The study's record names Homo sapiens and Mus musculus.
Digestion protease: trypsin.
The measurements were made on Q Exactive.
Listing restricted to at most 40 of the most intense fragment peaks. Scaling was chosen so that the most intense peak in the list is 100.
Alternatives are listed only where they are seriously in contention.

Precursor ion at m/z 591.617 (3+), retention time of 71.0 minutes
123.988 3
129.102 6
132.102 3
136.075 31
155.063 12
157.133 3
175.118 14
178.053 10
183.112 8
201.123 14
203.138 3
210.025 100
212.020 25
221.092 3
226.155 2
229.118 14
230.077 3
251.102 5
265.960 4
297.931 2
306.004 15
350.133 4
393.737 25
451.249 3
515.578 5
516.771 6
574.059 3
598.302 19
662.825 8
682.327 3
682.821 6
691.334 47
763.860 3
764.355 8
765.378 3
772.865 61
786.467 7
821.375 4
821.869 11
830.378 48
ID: IDYGEYMDKNNVRR
Confidence: confident
Modified residues: none
Chemical formula: C75H117N23O25S
Monoisotopic mass: 1771.8312 Da
Matched intensity: 62%
Cleavages seen: 9 of 13
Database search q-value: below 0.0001
Organism: Homo sapiens
Neutral mass: 1771.829 Da
Peaks accounted for: y1 (175.118), y6 (786.467), y6++ (393.737), y7++ (451.249), y8++ (516.771), y9++ (598.302), y10++ (662.825), y11++ (691.334), y12++ (772.865), y12+++ (515.578), y13++ (830.378), b2 (229.118), y11-H2O++ (682.327), y11-NH3++ (682.821), y12-H2O++ (763.860), y12-NH3++ (764.355), y13-H2O++ (821.375), y13-NH3++ (821.869), a2 (201.123), YG internal (221.092), YGE internal (350.133), imm Y (136.075)